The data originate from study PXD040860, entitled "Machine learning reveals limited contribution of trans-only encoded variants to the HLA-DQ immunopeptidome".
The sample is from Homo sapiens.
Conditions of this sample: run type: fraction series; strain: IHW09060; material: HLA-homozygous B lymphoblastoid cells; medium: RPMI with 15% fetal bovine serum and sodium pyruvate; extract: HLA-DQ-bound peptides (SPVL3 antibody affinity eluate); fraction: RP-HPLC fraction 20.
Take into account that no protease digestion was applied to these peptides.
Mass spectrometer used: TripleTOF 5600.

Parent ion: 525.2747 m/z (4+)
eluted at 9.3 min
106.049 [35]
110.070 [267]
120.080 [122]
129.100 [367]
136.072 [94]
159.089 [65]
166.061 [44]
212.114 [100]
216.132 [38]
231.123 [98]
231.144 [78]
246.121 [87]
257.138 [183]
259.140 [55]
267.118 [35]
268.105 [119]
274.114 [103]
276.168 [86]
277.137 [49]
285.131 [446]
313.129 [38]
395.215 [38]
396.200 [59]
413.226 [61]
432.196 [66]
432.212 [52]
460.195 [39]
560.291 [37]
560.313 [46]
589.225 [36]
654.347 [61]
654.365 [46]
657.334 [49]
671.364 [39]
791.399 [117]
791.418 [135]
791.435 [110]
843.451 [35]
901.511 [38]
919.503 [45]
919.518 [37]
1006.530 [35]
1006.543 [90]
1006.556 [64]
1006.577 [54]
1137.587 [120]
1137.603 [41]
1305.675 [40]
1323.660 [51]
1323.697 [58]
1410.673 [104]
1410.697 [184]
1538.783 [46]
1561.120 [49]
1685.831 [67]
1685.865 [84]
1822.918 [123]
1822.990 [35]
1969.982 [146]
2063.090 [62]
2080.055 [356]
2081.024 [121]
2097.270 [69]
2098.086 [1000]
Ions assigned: 2098.086 is parent+, 110.070 is imm H, 1410.697 is y11+, 1969.982 is y15+, 791.418 is y6+, 1822.918 is y14+, 120.080 is imm F, 1137.587 is y9+, 1006.543 is y8+, 276.168 is b2+, 1685.865 is y13+, 432.196 is int FHF, 159.089 is imm W, 654.347 is b10++, 413.226 is b3+, 396.200 is y6++, 259.140 is b6+++, 1323.660 is y10+, 657.334 is y15+++, 654.365 is y5+, 1538.783 is y12+, 1305.675 is y10-H2O+, 671.364 is b5-NH3+, 901.511 is y7-H2O+, 395.215 is b3-H2O+, 919.518 is y7+, 560.291 is b4+, 106.049 is y1+, 843.451 is y13++
Sequence: KFHFKSWMSKHRKTYS
Match confidence: 99%
Competing matches: none found
Mass error: -1.6 ppm
Intensity explained: 48%
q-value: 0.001
Protein's organism: Homo sapiens
Stretches of unproven order: R12-Y15